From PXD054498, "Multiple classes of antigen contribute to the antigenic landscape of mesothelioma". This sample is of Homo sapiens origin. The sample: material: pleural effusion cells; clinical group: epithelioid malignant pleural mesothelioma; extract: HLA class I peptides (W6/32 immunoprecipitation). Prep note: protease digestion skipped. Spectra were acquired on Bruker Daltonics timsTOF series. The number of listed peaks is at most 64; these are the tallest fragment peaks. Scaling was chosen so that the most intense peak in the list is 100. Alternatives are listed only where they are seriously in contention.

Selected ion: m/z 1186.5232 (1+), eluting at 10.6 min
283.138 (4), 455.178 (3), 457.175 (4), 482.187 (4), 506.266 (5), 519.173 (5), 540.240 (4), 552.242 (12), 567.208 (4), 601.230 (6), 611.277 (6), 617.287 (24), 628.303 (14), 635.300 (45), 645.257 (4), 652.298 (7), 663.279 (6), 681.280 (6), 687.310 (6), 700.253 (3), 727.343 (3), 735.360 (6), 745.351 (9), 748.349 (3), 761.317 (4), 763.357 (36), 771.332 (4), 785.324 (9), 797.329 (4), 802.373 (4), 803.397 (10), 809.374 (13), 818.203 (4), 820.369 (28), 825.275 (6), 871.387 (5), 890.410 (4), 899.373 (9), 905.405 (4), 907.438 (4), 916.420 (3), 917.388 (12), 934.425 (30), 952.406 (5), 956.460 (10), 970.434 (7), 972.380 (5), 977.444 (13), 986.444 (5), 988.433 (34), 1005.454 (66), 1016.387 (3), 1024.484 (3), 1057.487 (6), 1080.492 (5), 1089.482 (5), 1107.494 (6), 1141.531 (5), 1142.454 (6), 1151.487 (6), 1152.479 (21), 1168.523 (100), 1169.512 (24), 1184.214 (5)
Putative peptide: ETFKEQGNAY - 0.99
Formula: C52H75N13O19; Precursor mass error: -12.0 ppm; Intensity explained: 66%; Bonds covered: 9 of 9; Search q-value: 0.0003; Source protein: DnaJ homolog subfamily C member 7 (DNAJC7, Q99615); Location: 29-38; Residues the ladder does not order: none
Ion assignments: 552.242 [y5] | 681.280 [y6] | 809.374 [y7] | 956.460 [y8] | 1057.487 [y9] | 506.266 [b4] | 635.300 [b5] | 763.357 [b6] | 820.369 [b7] | 934.425 [b8] | 1005.454 [b9] | 663.279 [y6-H2O] | 617.287 [b5-H2O] | 745.351 [b6-H2O] | 802.373 [b7-H2O] | 916.420 [b8-H2O] | 917.388 [b8-NH3] | 988.433 [b9-NH3] | 735.360 [a6] | 1168.523 [precursor-H2O] | 1169.512 [precursor-NH3]